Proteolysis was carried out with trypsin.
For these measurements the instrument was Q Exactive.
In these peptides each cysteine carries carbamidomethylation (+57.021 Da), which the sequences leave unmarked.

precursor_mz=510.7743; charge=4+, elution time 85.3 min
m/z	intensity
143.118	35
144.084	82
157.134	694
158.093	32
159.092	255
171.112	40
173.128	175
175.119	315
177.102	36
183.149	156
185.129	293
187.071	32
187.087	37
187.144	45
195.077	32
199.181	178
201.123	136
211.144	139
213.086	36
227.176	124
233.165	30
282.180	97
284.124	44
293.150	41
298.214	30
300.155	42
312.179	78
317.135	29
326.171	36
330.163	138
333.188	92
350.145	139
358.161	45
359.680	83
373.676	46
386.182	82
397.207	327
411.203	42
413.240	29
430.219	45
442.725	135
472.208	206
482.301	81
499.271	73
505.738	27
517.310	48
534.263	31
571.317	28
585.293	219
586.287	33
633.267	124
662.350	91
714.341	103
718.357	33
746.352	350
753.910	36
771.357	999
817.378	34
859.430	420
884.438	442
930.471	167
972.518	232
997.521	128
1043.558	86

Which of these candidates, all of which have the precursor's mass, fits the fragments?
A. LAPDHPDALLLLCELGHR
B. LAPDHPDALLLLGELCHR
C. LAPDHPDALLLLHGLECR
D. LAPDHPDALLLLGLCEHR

B. Tally of matched b and y ions: 18 for A, 22 for B, 17 for C and 19 for D.

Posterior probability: 99%
Annotation: 143.118: internal LG-CO; 157.134: a2; 158.093: y1-NH3; 171.112: internal LG; 175.119: y1; 185.129: b2; 187.071: internal DA; 199.181: internal LL-CO; 213.086: internal PD; 227.176: internal LL; 282.180: b3; 284.124: internal APD; 293.150: y4^2; 298.214: internal ALL; 300.155: internal DAL; 312.179: y2; 350.145: internal PDH; 373.676: b7^2; 386.182: y6^2; 397.207: b4; 413.240: internal DALL; 442.725: y7^2; 472.208: y3; 499.271: y8^2; 534.263: b5; 585.293: y4; 633.267: internal PDHPDA; 714.341: y5; 718.357: a7; 746.352: b7; 753.910: y13^2; 771.357: y6; 817.378: b8; 884.438: y7; 930.471: b9; 997.521: y8; 1043.558: b10